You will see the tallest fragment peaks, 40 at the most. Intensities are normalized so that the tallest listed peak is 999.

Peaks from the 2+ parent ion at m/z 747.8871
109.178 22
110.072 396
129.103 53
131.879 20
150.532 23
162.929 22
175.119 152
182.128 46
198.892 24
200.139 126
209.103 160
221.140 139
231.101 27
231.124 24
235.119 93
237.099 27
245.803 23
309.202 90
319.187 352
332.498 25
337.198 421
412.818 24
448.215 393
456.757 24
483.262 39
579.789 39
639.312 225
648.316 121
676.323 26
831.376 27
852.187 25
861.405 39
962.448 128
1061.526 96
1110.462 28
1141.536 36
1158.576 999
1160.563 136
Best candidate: KAHPVTNAIDGSER (99%)
Mods: none; Formula: C62H103N21O22; Precursor error: +0.7 ppm; Share of listed intensity explained: 84%; Taxon: Homo sapiens
Fragment matches:
Imm-H	110.072
y1	175.119
b2-H2O	182.128
b2	200.139
internal AH	209.103
internal HP	235.119
a3	309.202
b3-H2O	319.187
b3	337.198
y4	448.215
y11^2+	579.789
y12-H2O^2+	639.312
y12^2+	648.316
y6	676.323
y8	861.405
y9	962.448
y10	1061.526
y11-NH3	1141.536
y11	1158.576

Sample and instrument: The origin of the sample is Homo sapiens. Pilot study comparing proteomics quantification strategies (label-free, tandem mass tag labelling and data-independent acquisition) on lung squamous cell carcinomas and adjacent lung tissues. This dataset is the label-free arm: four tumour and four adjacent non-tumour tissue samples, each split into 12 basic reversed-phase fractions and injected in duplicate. Conditions of this sample: material: lung tissue; clinical group: adjacent non-tumor lung; method: label-free LC-MS/MS, Q Exactive, basic reversed-phase fractionation; fraction: bRPLC fraction 03. For digestion, trypsin was used. The spectra were recorded with HCD fragmentation.